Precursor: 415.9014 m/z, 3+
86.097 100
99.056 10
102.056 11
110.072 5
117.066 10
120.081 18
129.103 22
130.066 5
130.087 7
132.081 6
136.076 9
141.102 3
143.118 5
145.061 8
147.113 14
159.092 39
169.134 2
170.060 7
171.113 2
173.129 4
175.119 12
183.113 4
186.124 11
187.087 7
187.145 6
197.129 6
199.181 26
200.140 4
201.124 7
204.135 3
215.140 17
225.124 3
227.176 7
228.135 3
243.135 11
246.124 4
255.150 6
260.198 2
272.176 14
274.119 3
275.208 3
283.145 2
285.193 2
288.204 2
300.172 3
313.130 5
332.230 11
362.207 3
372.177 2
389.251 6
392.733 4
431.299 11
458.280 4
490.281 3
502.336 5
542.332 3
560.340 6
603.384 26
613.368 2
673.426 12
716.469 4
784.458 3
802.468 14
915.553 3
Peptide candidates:
1. GSWIELEVGKK (99%)
Chemical formula: C57H92N14O17 | Precursor error: +4.7 ppm | Matched intensity: 61% | Order not fixed by the main ion series: G1-S2
Identified fragments: {"86.097": "immonium L/I", "159.092": "immonium W", "129.103": "y1-18", "215.140": "int IE-28", "802.468": "y7", "272.176": "int WI-28", "147.113": "y1", "673.426": "y6", "431.299": "y4", "332.230": "y3", "186.124": "int GK", "243.135": "int IE", "102.056": "immonium E", "117.066": "a2", "145.061": "b2", "130.087": "y1-17", "560.340": "y5", "313.130": "b3-18", "246.124": "int SW-28", "392.733": "y7-18^2", "458.280": "y8^2", "542.332": "y5-18", "300.172": "int WI", "915.553": "y8", "274.119": "int SW", "784.458": "y7-18", "275.208": "y2", "225.124": "int IE-18", "285.193": "int VGK", "372.177": "int ELE"}

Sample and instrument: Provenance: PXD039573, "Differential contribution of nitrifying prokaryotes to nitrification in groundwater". Experimental condition: material: groundwater filter biomass (0.2 µm); setting: karstic carbonate rock aquifer groundwater; extract: phenol-chloroform protein extract, in-gel tryptic digest. Digestion of the proteins employed trypsin. Tandem mass spectra were obtained on Q Exactive HF by means of HCD fragmentation.